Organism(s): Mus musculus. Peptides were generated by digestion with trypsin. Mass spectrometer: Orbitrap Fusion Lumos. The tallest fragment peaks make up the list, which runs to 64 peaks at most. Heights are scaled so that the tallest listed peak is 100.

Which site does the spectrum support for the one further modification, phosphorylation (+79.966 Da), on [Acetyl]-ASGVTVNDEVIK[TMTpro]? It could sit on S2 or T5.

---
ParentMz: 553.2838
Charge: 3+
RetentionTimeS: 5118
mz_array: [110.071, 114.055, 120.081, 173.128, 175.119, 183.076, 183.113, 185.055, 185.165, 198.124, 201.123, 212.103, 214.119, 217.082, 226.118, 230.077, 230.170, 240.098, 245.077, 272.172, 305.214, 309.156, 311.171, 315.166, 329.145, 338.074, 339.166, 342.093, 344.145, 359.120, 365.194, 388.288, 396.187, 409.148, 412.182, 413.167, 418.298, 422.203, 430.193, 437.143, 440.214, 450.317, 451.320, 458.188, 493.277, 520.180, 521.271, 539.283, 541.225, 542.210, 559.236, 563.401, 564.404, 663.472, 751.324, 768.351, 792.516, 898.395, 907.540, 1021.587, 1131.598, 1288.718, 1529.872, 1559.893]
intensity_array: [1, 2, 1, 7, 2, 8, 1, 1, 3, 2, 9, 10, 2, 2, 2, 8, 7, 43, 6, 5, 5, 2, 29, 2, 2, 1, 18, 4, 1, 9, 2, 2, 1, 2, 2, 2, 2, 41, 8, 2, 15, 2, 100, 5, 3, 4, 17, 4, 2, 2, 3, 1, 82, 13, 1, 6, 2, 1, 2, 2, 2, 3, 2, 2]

The site is S2: [Acetyl]-AS[Phospho]GVTVNDEVIK[TMTpro]. It is S2, and not T5, that fits b_3+ at 338.074 and b_4+ at 437.143.

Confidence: 0.99
Peak assignments: 114.055 [b_1+]; 173.128 [internal VT-CO]; 183.076 [b_2-H3PO4+]; 183.113 [internal VT-H2O]; 201.123 [internal VT]; 214.119 [internal VN]; 217.082 [internal DE-CO]; 230.077 [internal ND]; 240.098 [b_3-H3PO4+]; 245.077 [internal DE]; 305.214 [tag ion]; 315.166 [internal TVN]; 329.145 [internal VND]; 338.074 [b_3+]; 339.166 [b_4-H3PO4+]; 344.145 [internal DEV]; 359.120 [internal NDE]; 409.148 [a_4+]; 430.193 [internal TVND]; 437.143 [b_4+]; 440.214 [b_5-H3PO4+]; 451.320 [y_1+]; 458.188 [internal VNDE]; 520.180 [b_5-H2O+]; 539.283 [b_6-H3PO4+]; 564.404 [y_2+]; 663.472 [y_3+]; 768.351 [b_8-H3PO4+]; 792.516 [y_4+]; 907.540 [y_5+]; 1021.587 [y_6+]